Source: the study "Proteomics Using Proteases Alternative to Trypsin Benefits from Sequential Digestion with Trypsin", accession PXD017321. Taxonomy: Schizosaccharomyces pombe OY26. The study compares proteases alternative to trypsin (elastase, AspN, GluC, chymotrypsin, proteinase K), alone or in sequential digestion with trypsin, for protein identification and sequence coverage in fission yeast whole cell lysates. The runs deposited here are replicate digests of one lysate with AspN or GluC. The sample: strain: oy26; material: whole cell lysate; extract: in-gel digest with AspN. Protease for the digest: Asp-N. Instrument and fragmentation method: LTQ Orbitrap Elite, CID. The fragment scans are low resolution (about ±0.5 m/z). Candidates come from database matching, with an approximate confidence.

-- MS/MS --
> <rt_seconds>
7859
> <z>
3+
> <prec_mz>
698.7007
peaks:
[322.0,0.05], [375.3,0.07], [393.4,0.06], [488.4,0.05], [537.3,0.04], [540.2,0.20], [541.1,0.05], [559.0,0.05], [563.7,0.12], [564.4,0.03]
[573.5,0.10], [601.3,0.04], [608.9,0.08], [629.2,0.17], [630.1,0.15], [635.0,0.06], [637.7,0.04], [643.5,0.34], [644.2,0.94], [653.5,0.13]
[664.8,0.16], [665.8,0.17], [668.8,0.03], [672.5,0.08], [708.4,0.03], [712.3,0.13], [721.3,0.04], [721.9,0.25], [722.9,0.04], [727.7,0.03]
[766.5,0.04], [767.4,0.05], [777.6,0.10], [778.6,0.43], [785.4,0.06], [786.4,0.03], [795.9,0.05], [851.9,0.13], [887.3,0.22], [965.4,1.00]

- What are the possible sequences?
  DEQAAKEAETAIALIFARF
ID confidence: 0.99
Not ruled out: nothing close

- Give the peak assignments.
  393.4 -> y3 | 540.2 -> y4 | 653.5 -> y5 | 766.5 -> y6 | 643.5 -> b6 | 537.3 -> b10^2 | 629.2 -> b12^2 | 664.8 -> b13^2 | 851.9 -> b16^2 | 887.3 -> b17^2 | 965.4 -> b18^2 | 375.3 -> y3-H2O | 541.1 -> y4 iso1

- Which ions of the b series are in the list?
  b6, b10, b12, b13, b16, b17 and b18.

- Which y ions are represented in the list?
  y3, y4, y5 and y6.

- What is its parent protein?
  Elongation factor 1-gamma (tef3, P40921), residues 122 to 140.

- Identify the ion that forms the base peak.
  The peak at m/z 965.4 belongs to b18^2, i.e. the first 18 residues (DEQAAKEAETAIALIFAR), charge 2+.